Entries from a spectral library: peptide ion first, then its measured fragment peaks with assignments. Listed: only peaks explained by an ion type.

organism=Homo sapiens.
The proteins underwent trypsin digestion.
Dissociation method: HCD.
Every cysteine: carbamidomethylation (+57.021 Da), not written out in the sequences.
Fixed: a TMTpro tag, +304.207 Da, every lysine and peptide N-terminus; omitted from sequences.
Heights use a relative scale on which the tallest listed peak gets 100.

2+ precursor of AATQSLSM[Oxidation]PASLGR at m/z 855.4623
m/z: 112.086 relInt: 4 annotation: immonium R-NH3
m/z: 158.092 relInt: 3 annotation: y1-NH3
m/z: 175.119 relInt: 14 annotation: y1
m/z: 305.215 relInt: 9 annotation: tag ion
m/z: 348.257 relInt: 4 annotation: a1
m/z: 376.252 relInt: 24 annotation: b1
m/z: 432.256 relInt: 4 annotation: y4
m/z: 447.289 relInt: 10 annotation: b2
m/z: 548.337 relInt: 7 annotation: b3
m/z: 600.346 relInt: 12 annotation: y6
m/z: 676.395 relInt: 7 annotation: b4
m/z: 683.382 relInt: 4 annotation: y7-CH4SO
m/z: 763.426 relInt: 11 annotation: b5
m/z: 770.413 relInt: 6 annotation: y8-CH4SO
m/z: 823.460 relInt: 100 annotation: p-CH4SO²⁺
m/z: 876.512 relInt: 8 annotation: b6
m/z: 935.549 relInt: 4 annotation: a7
m/z: 963.544 relInt: 8 annotation: b7
m/z: 970.528 relInt: 10 annotation: y10-CH4SO
m/z: 1046.574 relInt: 4 annotation: b8-CH4SO
m/z: 1199.635 relInt: 11 annotation: y12-CH4SO
m/z: 1270.667 relInt: 17 annotation: y13-CH4SO
m/z: 1518.788 relInt: 6 annotation: b13-NH3
Est. probability: 0.99

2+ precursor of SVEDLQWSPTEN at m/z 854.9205
m/z: 157.097 relInt: 10 annotation: int. SP-CO
m/z: 159.091 relInt: 37 annotation: immonium W
m/z: 171.112 relInt: 17 annotation: int. PT-CO
m/z: 181.097 relInt: 26 annotation: int. PT-H2O
m/z: 185.092 relInt: 11 annotation: int. SP
m/z: 199.107 relInt: 21 annotation: int. PT
m/z: 203.102 relInt: 7 annotation: int. TE-CO
m/z: 213.087 relInt: 4 annotation: int. TE-H2O
m/z: 231.097 relInt: 20 annotation: int. TE
m/z: 244.092 relInt: 29 annotation: y2-H2O
m/z: 262.103 relInt: 12 annotation: y2
m/z: 268.129 relInt: 7 annotation: int. SPT-H2O
m/z: 286.139 relInt: 4 annotation: int. SPT
m/z: 305.215 relInt: 10 annotation: tag ion
m/z: 310.139 relInt: 24 annotation: int. PTE-H2O
m/z: 328.150 relInt: 17 annotation: int. PTE
m/z: 345.139 relInt: 6 annotation: y3-H2O
m/z: 363.151 relInt: 9 annotation: y3
m/z: 392.247 relInt: 17 annotation: b1
m/z: 415.181 relInt: 7 annotation: int. SPTE
m/z: 442.193 relInt: 7 annotation: y4-H2O
m/z: 443.176 relInt: 15 annotation: y4-NH3
m/z: 460.203 relInt: 51 annotation: y4
m/z: 463.320 relInt: 4 annotation: a2
m/z: 491.315 relInt: 14 annotation: b2
m/z: 547.235 relInt: 11 annotation: y5
m/z: 620.357 relInt: 18 annotation: b3
m/z: 717.373 relInt: 5 annotation: b4-H2O
m/z: 735.384 relInt: 100 annotation: b4
m/z: 820.473 relInt: 6 annotation: a5
m/z: 848.468 relInt: 50 annotation: b5
m/z: 948.532 relInt: 14 annotation: a6
m/z: 958.518 relInt: 4 annotation: b6-H2O
m/z: 976.526 relInt: 84 annotation: b6
m/z: 1134.611 relInt: 8 annotation: a7
m/z: 1162.603 relInt: 10 annotation: b7
m/z: 1231.632 relInt: 5 annotation: b8-H2O
m/z: 1249.637 relInt: 7 annotation: b8
Est. probability: 0.99

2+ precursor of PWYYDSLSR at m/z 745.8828
m/z: 112.087 relInt: 6 annotation: immonium R-NH3
m/z: 136.075 relInt: 21 annotation: immonium Y
m/z: 158.092 relInt: 10 annotation: y1-NH3
m/z: 175.119 relInt: 33 annotation: y1
m/z: 245.124 relInt: 14 annotation: y2-NH3
m/z: 262.151 relInt: 7 annotation: y2
m/z: 305.214 relInt: 21 annotation: tag ion
m/z: 375.233 relInt: 5 annotation: y3
m/z: 442.159 relInt: 5 annotation: int. YYD
m/z: 444.255 relInt: 7 annotation: y4-H2O
m/z: 462.266 relInt: 100 annotation: y4
m/z: 560.268 relInt: 4 annotation: y5-NH3
m/z: 560.350 relInt: 12 annotation: a2
m/z: 577.294 relInt: 8 annotation: y5
m/z: 588.346 relInt: 22 annotation: b2
m/z: 723.413 relInt: 6 annotation: a3
m/z: 740.354 relInt: 10 annotation: y6
m/z: 751.410 relInt: 23 annotation: b3
m/z: 903.417 relInt: 14 annotation: y7
m/z: 914.471 relInt: 5 annotation: b4
m/z: 1029.498 relInt: 17 annotation: b5
m/z: 1089.497 relInt: 8 annotation: y8
m/z: 1116.530 relInt: 6 annotation: b6
Est. probability: 0.99

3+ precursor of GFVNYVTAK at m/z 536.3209
m/z: 120.081 relInt: 8 annotation: immonium F
m/z: 136.075 relInt: 100 annotation: immonium Y
m/z: 145.097 relInt: 7 annotation: int. TA-CO
m/z: 173.092 relInt: 3 annotation: int. TA
m/z: 173.129 relInt: 2 annotation: int. VT-CO
m/z: 201.123 relInt: 3 annotation: int. VT
m/z: 214.119 relInt: 3 annotation: int. VN
m/z: 305.216 relInt: 6 annotation: tag ion
m/z: 362.238 relInt: 7 annotation: b1
m/z: 451.322 relInt: 31 annotation: y1
m/z: 481.311 relInt: 6 annotation: a2
m/z: 509.306 relInt: 43 annotation: b2
m/z: 522.358 relInt: 24 annotation: y2
m/z: 580.381 relInt: 5 annotation: a3
m/z: 605.395 relInt: 2 annotation: y3-H2O
m/z: 608.374 relInt: 31 annotation: b3
m/z: 623.406 relInt: 48 annotation: y3
m/z: 694.421 relInt: 9 annotation: a4
m/z: 704.463 relInt: 1 annotation: y4-H2O
m/z: 705.392 relInt: 1 annotation: b4-NH3
m/z: 722.415 relInt: 89 annotation: b4
m/z: 857.484 relInt: 9 annotation: a5
m/z: 885.478 relInt: 17 annotation: b5
Est. probability: 0.99

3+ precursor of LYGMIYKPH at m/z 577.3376
m/z: 110.071 relInt: 40 annotation: immonium H
m/z: 136.075 relInt: 49 annotation: immonium Y
m/z: 138.066 relInt: 2 annotation: y1-H2O
m/z: 156.076 relInt: 100 annotation: y1
m/z: 235.119 relInt: 79 annotation: y2-H2O
m/z: 253.129 relInt: 72 annotation: y2
m/z: 305.215 relInt: 47 annotation: tag ion
m/z: 352.133 relInt: 3 annotation: int. YGM
m/z: 390.305 relInt: 11 annotation: a1
m/z: 418.300 relInt: 30 annotation: b1
m/z: 530.363 relInt: 15 annotation: int. KP
m/z: 553.369 relInt: 2 annotation: a2
m/z: 568.379 relInt: 2 annotation: int. YK-CO
m/z: 581.363 relInt: 14 annotation: b2
m/z: 596.373 relInt: 18 annotation: int. YK
m/z: 638.384 relInt: 59 annotation: b3
m/z: 685.432 relInt: 3 annotation: y3
m/z: 709.458 relInt: 5 annotation: int. IYK
m/z: 739.441 relInt: 12 annotation: b7²⁺
m/z: 741.429 relInt: 19 annotation: a4
m/z: 769.424 relInt: 72 annotation: b4
m/z: 848.496 relInt: 4 annotation: y4
m/z: 854.513 relInt: 7 annotation: a5
m/z: 882.508 relInt: 33 annotation: b5
m/z: 961.581 relInt: 1 annotation: y5
m/z: 1017.578 relInt: 3 annotation: a6
m/z: 1045.572 relInt: 10 annotation: b6
Est. probability: 0.85
Lower-ranked matches: LYGMLYKPH - 0.15